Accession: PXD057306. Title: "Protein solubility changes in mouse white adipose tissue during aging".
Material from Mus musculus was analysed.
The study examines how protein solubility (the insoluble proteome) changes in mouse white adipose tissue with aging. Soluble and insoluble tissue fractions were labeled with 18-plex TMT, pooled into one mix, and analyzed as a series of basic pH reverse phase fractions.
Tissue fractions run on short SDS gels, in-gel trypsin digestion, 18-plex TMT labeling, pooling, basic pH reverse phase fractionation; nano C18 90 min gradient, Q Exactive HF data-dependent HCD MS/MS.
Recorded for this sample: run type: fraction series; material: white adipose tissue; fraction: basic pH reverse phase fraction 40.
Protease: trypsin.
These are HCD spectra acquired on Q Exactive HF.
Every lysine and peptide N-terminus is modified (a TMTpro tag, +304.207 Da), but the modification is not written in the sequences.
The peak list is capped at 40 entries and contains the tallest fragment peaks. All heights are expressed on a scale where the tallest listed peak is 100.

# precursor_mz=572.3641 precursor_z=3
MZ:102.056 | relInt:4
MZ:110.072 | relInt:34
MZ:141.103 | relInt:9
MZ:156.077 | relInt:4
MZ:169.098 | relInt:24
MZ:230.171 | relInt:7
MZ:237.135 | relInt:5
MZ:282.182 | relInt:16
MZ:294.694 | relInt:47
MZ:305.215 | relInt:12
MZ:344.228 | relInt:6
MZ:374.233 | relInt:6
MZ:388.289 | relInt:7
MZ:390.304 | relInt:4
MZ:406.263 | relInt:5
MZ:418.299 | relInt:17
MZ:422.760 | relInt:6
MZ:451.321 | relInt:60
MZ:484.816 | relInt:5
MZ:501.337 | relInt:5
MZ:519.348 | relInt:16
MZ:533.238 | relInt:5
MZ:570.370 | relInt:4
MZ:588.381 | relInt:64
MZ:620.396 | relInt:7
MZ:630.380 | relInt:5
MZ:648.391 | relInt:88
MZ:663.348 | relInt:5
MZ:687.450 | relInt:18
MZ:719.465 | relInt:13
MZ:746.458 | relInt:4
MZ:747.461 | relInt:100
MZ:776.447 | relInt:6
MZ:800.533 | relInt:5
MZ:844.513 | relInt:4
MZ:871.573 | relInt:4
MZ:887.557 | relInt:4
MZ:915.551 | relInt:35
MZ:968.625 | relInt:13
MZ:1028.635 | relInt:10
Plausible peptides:
1. LTEVPALVHK (prob. 0.99)
Mods: only the fixed ones; Molecular formula: C67[13C]14H137N15[15N]4O20; Mass error: +3.9 ppm; Bonds covered: 9 of 9; Taxon: Mus musculus; Measured neutral mass: 1714.070 Da; Order not shown by the fragments: none
Peak annotations: 451.321 [y1]; 588.381 [y2]; 294.694 [y2^2]; 687.450 [y3]; 344.228 [y3^2]; 800.533 [y4]; 871.573 [y5]; 968.625 [y6]; 484.816 [y6^2]; 418.299 [b1]; 519.348 [b2]; 648.391 [b3]; 747.461 [b4]; 844.513 [b5]; 915.551 [b6]; 1028.635 [b7]; 570.370 [y2-H2O]; 501.337 [b2-H2O]; 630.380 [b3-H2O]; 390.304 [a1]; 620.396 [a3]; 719.465 [a4]; 887.557 [a6]; 141.103 [int PA-CO]; 169.098 [int PA]; 237.135 [int VH]; 282.182 [int PAL]; 102.056 [imm E]; 110.072 [imm H]; 305.215 [intact tag]